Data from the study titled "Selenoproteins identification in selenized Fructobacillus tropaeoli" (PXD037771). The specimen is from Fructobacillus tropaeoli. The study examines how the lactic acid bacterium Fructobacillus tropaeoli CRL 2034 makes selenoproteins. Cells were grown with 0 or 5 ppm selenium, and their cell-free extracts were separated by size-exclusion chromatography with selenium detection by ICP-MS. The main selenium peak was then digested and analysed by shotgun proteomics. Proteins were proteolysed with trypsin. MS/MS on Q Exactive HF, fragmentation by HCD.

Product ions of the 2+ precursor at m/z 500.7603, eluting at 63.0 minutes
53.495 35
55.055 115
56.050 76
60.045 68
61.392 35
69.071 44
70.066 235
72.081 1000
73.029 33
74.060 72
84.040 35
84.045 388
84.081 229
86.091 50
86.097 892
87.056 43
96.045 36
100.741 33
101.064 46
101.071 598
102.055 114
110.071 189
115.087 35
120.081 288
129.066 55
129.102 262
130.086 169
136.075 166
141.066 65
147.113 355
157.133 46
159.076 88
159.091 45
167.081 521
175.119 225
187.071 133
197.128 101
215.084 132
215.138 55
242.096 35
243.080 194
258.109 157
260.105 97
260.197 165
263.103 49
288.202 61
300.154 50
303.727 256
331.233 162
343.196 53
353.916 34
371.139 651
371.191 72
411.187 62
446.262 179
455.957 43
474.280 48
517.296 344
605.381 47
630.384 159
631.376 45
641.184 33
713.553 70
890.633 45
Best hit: [Gln->pyro-Glu]-QMQLADALK (prob. 99%)
Chemical formula: C43H73N11O14S
Error: +0.1 ppm
Intensity explained: 50%
Cleavages seen: 7 of 8
Protein match: 2-dehydropantoate 2-reductase (FTRO_0070590, A0A3F3H0X3)
Position in protein: 82-90
Observed mass: 999.506 Da
Stretches of unproven order: Q1-M2
Identified fragments: a1 = 84.045 | imm K-NH3 = 84.081 | imm L/I = 86.097 | imm Q = 101.071 | y1-H2O = 129.102 | y1-NH3 = 130.086 | y1 = 147.113 | a2 = 215.084 | b2 = 243.080 | internal ADA = 258.109 | y2 = 260.197 | internal LAD = 300.154 | y3 = 331.233 | b3 = 371.139 | internal LADA = 371.191 | y4 = 446.262 | y5 = 517.296 | y6 = 630.384